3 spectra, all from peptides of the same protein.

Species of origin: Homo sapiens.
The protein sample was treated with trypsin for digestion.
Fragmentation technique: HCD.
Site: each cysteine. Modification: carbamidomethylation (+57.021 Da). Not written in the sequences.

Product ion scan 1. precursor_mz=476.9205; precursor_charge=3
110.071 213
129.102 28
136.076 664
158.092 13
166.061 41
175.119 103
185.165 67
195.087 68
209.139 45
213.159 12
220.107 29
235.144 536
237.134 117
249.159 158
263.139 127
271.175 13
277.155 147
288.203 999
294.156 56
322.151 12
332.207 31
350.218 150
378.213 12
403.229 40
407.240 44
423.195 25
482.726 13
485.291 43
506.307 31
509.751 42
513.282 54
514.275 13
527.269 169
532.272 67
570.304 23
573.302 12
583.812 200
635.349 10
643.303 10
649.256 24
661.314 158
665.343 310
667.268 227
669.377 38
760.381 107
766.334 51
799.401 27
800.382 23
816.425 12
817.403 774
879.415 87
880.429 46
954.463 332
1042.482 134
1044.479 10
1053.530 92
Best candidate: VYIVHGVQ(deam)EDLR (very strong, 99%)
Fragment assignments: y1 (175.119), y2 (288.203), y3 (403.229), y4 (532.272), y5 (661.314), y6 (760.381), y7 (817.403), y8 (954.463), y9 (1053.530), y9++ (527.269), y10++ (583.812), y11++ (665.343), b2 (263.139), b6 (669.377), y1-NH3 (158.092), y2-NH3 (271.175), y5-H2O (643.303), y7-NH3 (800.382), a2 (235.144), int. IV-CO (185.165), int. HG (195.087), int. VH-CO (209.139), int. IV (213.159), int. VH (237.134), int. YI-CO (249.159), int. YI (277.155), int. VHG (294.156), int. IVH (350.218), int. IVHG (407.240), int. HGVQ(deam) (423.195), int. YIVH (513.282), imm H (110.071), imm Y (136.076)

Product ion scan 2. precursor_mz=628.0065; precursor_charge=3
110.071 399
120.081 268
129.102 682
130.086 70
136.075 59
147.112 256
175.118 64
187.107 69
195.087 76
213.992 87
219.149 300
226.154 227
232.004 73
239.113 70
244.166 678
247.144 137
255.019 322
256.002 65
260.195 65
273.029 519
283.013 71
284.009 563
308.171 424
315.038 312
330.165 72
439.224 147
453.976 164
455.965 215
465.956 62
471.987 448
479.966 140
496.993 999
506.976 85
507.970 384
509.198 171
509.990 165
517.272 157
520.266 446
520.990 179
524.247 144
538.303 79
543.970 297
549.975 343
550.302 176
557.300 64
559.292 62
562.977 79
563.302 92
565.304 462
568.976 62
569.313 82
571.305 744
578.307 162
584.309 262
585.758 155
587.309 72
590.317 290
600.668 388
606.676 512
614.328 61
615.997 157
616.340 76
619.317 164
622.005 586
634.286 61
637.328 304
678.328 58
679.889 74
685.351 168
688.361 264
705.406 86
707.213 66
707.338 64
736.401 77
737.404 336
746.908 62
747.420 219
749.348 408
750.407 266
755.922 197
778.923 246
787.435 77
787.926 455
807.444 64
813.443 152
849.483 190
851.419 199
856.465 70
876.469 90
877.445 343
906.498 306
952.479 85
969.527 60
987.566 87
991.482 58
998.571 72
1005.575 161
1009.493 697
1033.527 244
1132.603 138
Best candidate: LGHTDILVGVKAEM(ox)GTPK (very strong, 99%)
Fragment assignments: y1 (147.112), y2 (244.166), y7 (749.348), y8 (877.445), y8++ (439.224), y10 (1033.527), y10++ (517.272), y11 (1132.603), y13++ (679.889), y14++ (737.404), y15++ (787.926), y16++ (856.465), y16+++ (571.305), y17+++ (590.317), b3 (308.171), b5 (524.247), b6 (637.328), b7 (750.407), b8 (849.483), b9 (906.498), b10 (1005.575), y1-H2O (129.102), y1-NH3 (130.086), y2-H2O (226.154), y7-CH4SO (685.351), y8-CH4SO (813.443), y14-CH4SO++ (705.406), y15-CH4SO++ (755.922), y15-H2O++ (778.923), b6-H2O (619.317), b10-H2O (987.566), prec-CH4SO+++ (606.676), prec-H2O+++ (622.005), int. TDI (330.165), imm H (110.071)

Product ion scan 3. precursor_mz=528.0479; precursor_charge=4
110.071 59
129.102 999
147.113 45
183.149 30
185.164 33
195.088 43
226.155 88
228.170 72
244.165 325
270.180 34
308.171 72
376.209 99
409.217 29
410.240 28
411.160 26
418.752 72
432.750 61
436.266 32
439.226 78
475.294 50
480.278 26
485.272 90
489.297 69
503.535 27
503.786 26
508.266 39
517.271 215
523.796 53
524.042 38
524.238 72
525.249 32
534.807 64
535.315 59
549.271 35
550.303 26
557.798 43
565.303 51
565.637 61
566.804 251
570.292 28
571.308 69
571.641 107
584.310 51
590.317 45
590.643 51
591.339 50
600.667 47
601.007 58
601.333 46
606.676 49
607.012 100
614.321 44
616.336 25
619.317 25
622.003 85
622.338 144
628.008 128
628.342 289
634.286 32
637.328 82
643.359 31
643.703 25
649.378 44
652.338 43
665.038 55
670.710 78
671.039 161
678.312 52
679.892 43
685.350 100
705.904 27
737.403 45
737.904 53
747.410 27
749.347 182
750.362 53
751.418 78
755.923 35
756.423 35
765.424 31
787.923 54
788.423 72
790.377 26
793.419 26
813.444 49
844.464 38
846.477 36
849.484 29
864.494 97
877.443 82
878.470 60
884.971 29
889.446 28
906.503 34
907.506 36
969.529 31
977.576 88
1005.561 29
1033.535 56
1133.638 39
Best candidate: VKLGHTDILVGVKAEM(ox)GTPK (very strong, 99%)
Fragment assignments: y1 (147.113), y2 (244.165), y5 (549.271), y6 (678.312), y7 (749.347), y8 (877.443), y8++ (439.226), y10 (1033.535), y10++ (517.271), y11++ (566.804), y13++ (679.892), y14++ (737.403), y15++ (787.923), y16+++ (571.308), y17++ (884.971), y17+++ (590.317), y18+++ (628.008), y19++ (1005.561), y19+++ (670.710), b2 (228.170), b7 (751.418), b7++ (376.209), b8 (864.494), b8++ (432.750), b9 (977.576), b9++ (489.297), y1-H2O (129.102), y2-H2O (226.155), y5-CH4SO (485.272), y7-CH4SO (685.350), y8-CH4SO (813.444), y10-CH4SO (969.529), y10-H2O++ (508.266), y11-CH4SO++ (534.807), y11-H2O++ (557.798), y15-CH4SO++ (755.923), b8-H2O (846.477), prec-NH3++++ (523.796), int. LVG (270.180), int. LGH (308.171), int. LGHT (409.217), int. GHTD (411.160), int. KLGH (436.266), imm H (110.071), prec-NH3++++ 13C (524.042), y16+++ 13C (571.641), y19+++ 13C (671.039), y14++ 13C (737.904), y15-CH4SO++ 13C (756.423), y15++ 13C (788.423)

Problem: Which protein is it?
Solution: Exosome complex component RRP42 (EXOSC7, Q15024).

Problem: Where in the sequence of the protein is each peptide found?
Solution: VYIVHGVQEDLR (12-23), VKLGHTDILVGVKAEMGTPK (51-70), LGHTDILVGVKAEMGTPK (53-70).

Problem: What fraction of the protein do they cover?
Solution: 11% (32 of 291 residues).